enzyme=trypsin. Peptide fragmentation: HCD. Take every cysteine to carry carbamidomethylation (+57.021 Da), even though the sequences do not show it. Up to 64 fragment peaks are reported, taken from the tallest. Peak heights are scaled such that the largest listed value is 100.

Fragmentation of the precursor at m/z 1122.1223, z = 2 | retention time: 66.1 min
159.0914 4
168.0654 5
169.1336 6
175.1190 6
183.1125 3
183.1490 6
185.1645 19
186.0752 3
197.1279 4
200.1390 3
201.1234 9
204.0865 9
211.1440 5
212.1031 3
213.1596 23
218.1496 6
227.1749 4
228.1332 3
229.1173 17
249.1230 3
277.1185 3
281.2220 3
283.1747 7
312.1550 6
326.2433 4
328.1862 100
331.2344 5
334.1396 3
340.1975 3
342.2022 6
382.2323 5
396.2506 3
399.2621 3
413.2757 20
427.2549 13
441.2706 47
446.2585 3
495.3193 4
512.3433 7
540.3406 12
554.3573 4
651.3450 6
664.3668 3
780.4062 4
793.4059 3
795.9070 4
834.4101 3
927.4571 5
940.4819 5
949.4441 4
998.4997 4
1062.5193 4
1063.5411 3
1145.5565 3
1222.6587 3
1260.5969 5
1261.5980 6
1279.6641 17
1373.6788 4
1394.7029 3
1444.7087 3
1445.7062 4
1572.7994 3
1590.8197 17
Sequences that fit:
- LVDLVIPVN[Deamidated]GPGKFEAFDLAK (confidence 99%)
Elemental formula: C106H167N23O30
Precursor error: +2.3 ppm
Bond coverage: 14 of 20
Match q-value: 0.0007
Precursor neutral mass: 2242.230 Da
Residues the ladder does not order: L1-V2, P7-V8, P11-K13, A16-F17, A20-K21
Assignments:
169.1336,int. PV-28
183.1490,int. IP-28
185.1645,a2
197.1279,int. PV
200.1390,y2-18
201.1234,y2-17
211.1440,int. IP
212.1031,int. GPG
213.1596,b2
218.1496,y2
229.1173,int. DL
249.1230,int. FE-28
277.1185,int. FE
283.1747,int. PGK
312.1550,int. PVN[Deamidated]
326.2433,int. LVI
328.1862,b3
331.2344,y3
334.1396,int. AFD
340.1975,int. GPGK
413.2757,a4
427.2549,int. VDLV
441.2706,b4
446.2585,y4
512.3433,a5
540.3406,b5
664.3668,y6
793.4059,y7
795.9070,y15^2
940.4819,y8
1222.6587,y11
1279.6641,y12
1394.7029,y13
1572.7994,y15-18
1590.8197,y15